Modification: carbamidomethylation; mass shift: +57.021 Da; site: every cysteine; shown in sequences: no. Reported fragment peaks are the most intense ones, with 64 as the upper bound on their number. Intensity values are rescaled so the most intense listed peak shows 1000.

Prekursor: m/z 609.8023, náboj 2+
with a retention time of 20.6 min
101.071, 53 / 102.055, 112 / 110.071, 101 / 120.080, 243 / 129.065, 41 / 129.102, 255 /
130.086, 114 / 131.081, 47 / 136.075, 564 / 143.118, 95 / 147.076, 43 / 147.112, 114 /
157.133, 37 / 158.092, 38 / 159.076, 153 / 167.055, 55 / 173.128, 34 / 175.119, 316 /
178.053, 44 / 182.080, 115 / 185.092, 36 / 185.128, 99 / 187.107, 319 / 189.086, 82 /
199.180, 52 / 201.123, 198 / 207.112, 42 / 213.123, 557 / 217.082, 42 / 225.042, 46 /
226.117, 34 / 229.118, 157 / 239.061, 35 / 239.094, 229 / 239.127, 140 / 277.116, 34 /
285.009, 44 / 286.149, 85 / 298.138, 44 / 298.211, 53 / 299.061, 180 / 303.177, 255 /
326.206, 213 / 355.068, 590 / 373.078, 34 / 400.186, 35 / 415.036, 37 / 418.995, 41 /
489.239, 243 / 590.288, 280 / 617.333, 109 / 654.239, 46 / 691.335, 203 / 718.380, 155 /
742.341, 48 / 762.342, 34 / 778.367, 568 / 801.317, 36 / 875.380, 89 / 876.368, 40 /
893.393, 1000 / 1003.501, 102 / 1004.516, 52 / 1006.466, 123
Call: [+42.0106]-GIIDSTTGEQR
Certainty: 99%
PTMs: acetylation on the N-terminus | Formula: C49H83N15O21 | Calculated mass: 1217.5888 Da | Mass error: +1.0 ppm | Matched intensity: 51% | Backbone bonds with an ion: 8 of 10 | Organism: Homo sapiens | Order taken from the database: G1-I2, G8-E9
Matched peaks:
- Imm-Q, 101.071
- Imm-E, 102.055
- internal TG-28, 131.081
- y1-17, 158.092
- internal TG, 159.076
- y1, 175.119
- a2, 185.128
- internal ST, 189.086
- internal ID-28, 201.123
- b2, 213.123
- internal ID, 229.118
- y2-17, 286.149
- a3, 298.211
- y2, 303.177
- b3, 326.206
- y4, 489.239
- y5, 590.288
- y6, 691.335
- y7, 778.367
- y8-18, 875.380
- y8-17, 876.368
- y8, 893.393

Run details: Derived from Homo sapiens. Conditions of this sample: run type: fraction series; material: post-mortem brain tissue; clinical group: dementia; fraction: ERLIC fraction 15. enzyme=trypsin. Method used for fragmentation: HCD.